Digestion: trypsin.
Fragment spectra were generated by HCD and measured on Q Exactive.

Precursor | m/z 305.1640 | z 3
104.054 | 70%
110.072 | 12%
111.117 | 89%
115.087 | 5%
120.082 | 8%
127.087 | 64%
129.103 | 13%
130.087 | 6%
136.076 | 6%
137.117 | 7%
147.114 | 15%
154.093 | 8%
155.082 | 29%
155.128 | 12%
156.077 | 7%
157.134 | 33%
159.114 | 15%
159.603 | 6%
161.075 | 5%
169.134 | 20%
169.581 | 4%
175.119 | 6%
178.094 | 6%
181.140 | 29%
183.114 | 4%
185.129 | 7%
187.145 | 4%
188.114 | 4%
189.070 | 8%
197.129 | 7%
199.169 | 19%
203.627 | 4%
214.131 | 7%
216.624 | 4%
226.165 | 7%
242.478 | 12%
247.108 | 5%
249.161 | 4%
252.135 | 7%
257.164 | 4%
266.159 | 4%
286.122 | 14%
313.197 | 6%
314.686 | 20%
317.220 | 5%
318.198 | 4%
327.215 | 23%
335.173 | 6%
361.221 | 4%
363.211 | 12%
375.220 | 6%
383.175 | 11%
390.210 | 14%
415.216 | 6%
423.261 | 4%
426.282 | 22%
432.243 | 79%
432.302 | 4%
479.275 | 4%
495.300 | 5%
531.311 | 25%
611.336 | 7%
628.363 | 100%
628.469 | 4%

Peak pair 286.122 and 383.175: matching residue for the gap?
Gap: 97.053 | Match: proline (P) | Residue mass: 97.053

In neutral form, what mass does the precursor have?
The expression (m/z − 1.00728) × 3 evaluates to 912.470 Da.

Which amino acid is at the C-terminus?
Arginine (R)

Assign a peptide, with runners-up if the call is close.
MGPPVGGHR[Label:13C(6)] - 99%

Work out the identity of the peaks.
imm M at 104.054, imm H at 110.072, int. GP-CO at 127.087, int. GP at 155.082, y2++ at 159.603, a2 at 161.075, int. PV-CO at 169.134, y1 at 181.140, y3++ at 188.114, b2 at 189.070, int. PV at 197.129, y4++ at 216.624, y7+++ at 242.478, int. GPP at 252.135, y5++ at 266.159, b3 at 286.122, y6++ at 314.686, y2 at 318.198, y7++ at 363.211, y3 at 375.220, b4 at 383.175, y4-NH3 at 415.216, y4 at 432.243, y5 at 531.311, y6-NH3 at 611.336, y6 at 628.363